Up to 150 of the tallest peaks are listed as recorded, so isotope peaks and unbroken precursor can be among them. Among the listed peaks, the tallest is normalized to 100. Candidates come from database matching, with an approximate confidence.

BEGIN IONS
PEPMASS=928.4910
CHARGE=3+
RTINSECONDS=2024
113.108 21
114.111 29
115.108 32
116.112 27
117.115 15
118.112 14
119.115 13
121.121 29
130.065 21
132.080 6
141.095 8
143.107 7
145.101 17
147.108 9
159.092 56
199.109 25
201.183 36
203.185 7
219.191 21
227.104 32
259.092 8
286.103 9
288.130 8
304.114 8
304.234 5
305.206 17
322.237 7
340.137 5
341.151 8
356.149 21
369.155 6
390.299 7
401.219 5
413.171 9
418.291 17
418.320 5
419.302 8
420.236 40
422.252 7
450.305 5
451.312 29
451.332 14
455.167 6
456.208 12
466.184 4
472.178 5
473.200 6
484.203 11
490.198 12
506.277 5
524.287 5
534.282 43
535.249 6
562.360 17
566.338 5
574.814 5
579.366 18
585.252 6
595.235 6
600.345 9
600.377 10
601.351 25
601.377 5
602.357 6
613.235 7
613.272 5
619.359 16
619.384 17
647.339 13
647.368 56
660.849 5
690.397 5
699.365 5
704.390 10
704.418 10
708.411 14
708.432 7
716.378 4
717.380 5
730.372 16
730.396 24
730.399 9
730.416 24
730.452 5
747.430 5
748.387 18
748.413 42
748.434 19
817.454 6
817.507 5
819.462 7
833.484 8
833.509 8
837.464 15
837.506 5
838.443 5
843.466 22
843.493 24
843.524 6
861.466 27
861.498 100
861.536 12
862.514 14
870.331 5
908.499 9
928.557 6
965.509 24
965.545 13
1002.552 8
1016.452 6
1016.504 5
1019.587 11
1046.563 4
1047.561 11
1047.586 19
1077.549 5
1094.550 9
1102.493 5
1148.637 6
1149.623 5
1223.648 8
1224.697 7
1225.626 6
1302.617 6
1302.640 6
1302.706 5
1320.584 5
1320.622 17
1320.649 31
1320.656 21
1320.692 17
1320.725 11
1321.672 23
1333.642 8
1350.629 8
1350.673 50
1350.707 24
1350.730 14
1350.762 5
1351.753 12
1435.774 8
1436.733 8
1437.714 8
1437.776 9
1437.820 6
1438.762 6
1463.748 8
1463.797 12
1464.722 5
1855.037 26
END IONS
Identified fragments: y1 +K(itraq8) (451.312); y2 +Q (579.366); y3 +E (708.411); y4 +E (837.464); y5 +A (908.499); y6 +G (965.509); y7 +E (1094.550); y9 +PE (1320.656); y10(2+) +I (717.380); b1 +(itraq8)-D (420.236); b2 +N (534.282); b3 +L (647.368); b4 +T (748.413); b5 +L (861.498); b6 +W (1047.586); b7 +T (1148.637); b9 +SD (1350.673); b10 +I (1463.748); y2-17 (562.360); y3-18 (690.397); y4-18 (819.462); y7-17 (1077.549); y9-18 (1302.640); b4-18 (730.399); b5-18 (843.493); b9-17 (1333.642); a2 (506.277); a3 (619.384); a6 (1019.587); a10 (1435.774); int(TSD-18) (286.103); int(TSD) (304.114); int(TLW) (401.219); int(PEEGA) (484.203); imm. W (159.092); reporter ion (113.108); reporter ion (114.111); reporter ion (115.108); reporter ion (116.112); reporter ion (117.115); reporter ion (118.112); reporter ion (119.115); reporter ion (121.121)
Putative peptide: (itraq8)-DNLTLWTSDIPEEGAEEQK(itraq8)
Confidence: 0.99
Chemical formula: C107[13C]14H191N29[15N]2O43
Calculated monoisotopic mass: 2782.4122 Da
Error: +14.0 ppm
Explained intensity: 44%
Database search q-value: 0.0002
Protein: 14-3-3 domain-containing protein (Ahy_A10g051188, A0A445BBW8)
Residues: 225-243
Residues the ladder does not order: S8-D9, P11-E12

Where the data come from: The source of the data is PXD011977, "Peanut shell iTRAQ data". Sample: Arachis hypogaea. The sample: run type: fraction series; material: shell; extract: high-pH reversed-phase peptide fraction; itraq channels: mixed treatment conditions. Proteins were cut into peptides with trypsin. The instrument used was TripleTOF 5600.